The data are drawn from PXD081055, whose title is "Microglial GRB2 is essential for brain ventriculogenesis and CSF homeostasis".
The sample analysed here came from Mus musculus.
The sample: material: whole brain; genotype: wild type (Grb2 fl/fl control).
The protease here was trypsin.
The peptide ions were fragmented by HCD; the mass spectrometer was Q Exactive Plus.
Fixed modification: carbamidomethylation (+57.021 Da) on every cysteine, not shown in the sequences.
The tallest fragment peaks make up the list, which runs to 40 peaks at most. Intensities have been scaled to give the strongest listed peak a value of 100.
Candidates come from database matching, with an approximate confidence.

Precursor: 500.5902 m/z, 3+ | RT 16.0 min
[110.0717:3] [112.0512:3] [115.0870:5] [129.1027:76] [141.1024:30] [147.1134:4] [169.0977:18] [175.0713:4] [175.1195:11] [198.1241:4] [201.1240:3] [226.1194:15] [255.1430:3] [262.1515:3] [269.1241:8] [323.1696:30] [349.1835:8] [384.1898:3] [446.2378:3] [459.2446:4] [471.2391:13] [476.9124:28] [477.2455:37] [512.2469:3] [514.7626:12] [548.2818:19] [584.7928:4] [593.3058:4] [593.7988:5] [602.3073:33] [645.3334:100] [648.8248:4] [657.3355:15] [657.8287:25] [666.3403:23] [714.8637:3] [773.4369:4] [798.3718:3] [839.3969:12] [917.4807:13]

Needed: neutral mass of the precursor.
1498.749 Da [(m/z − 1.00728) × 3].

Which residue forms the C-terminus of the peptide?
R = arginine.

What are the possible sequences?
APQGTQGSKPAQSSR
Reliability: 0.99
Not ruled out: none close

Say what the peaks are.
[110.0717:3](none) [112.0512:3](none) [115.0870:5](none) [129.1027:76](none) [141.1024:30](a(2)) [147.1134:4](none) [169.0977:18](b(2)) [175.0713:4](internal-SS) [175.1195:11](y(1)) [198.1241:4](internal-PQ-CO) [201.1240:3](none) [226.1194:15](internal-PQ) [255.1430:3](none) [262.1515:3](y(2)) [269.1241:8](none) [323.1696:30](y(6)++) [349.1835:8](y(3)) [384.1898:3](internal-PQGT) [446.2378:3](none) [459.2446:4](y(9)++) [471.2391:13](none) [476.9124:28](y(14)+++) [477.2455:37](y(4)) [512.2469:3](internal-PQGTQ) [514.7626:12](y(10)-NH3++) [548.2818:19](y(5)) [584.7928:4](none) [593.3058:4](y(12)-H2O++) [593.7988:5](y(12)-NH3++) [602.3073:33](y(12)++) [645.3334:100](y(6)) [648.8248:4](none) [657.3355:15](y(13)-H2O++) [657.8287:25](y(13)-NH3++) [666.3403:23](y(13)++) [714.8637:3](y(14)++) [773.4369:4](y(7)) [798.3718:3](none) [839.3969:12](none) [917.4807:13](y(9))